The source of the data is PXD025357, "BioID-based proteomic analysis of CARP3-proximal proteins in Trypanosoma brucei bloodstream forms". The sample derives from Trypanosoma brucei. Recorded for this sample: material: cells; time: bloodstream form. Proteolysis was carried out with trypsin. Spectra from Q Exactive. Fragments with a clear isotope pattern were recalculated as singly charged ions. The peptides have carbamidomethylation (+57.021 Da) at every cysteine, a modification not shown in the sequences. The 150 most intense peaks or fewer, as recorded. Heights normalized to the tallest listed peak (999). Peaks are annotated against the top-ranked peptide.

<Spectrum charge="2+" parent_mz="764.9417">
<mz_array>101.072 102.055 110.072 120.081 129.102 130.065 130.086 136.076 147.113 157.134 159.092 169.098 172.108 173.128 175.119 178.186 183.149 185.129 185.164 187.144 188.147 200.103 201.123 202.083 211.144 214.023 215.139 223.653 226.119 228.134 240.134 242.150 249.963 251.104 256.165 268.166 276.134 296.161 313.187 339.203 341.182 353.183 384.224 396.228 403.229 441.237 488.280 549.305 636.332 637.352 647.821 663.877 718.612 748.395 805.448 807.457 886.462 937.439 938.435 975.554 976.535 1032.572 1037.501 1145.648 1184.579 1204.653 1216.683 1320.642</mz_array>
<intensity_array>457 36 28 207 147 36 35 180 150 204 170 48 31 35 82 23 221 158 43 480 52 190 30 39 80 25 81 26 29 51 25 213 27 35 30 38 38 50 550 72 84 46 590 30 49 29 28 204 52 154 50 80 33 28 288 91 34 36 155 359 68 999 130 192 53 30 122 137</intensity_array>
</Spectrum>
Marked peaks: 1032.572 -> y10, 384.224 -> b4, 313.187 -> b3, 101.072 -> immonium Q, 975.554 -> y9, 242.150 -> internal IQ, 120.081 -> immonium F, 157.134 -> a2, 1145.648 -> y11, 200.103 -> internal QA, 185.129 -> b2, 637.352 -> y5, 147.113 -> y1, 129.102 -> y1-H2O, 1216.683 -> y12, 807.457 -> y7, 663.877 -> y13-H2O++, 339.203 -> internal ALGP, 976.535 -> b11-NH3, 296.161 -> b3-NH3, 169.098 -> internal PA, 268.166 -> internal LGP, 102.055 -> immonium E, 173.128 -> internal VT-CO, 130.086 -> y1-NH3, 172.108 -> internal QA-CO, 201.123 -> internal VT, 226.119 -> internal GPA, 488.280 -> y9++, 240.134 -> internal PAA
Candidates:
- AIQALGPAAVTEFLK (prob. 0.99)
Modifications: none
Chemical formula: C71H117N17O20
Theoretical neutral mass: 1527.8661 Da
Precursor error: +1.8 ppm
Bonds covered: 8 of 14
Protein: isoleucine--tRNA ligase (Tb10.6k15.1220, Q38A55)
Residues: 985-999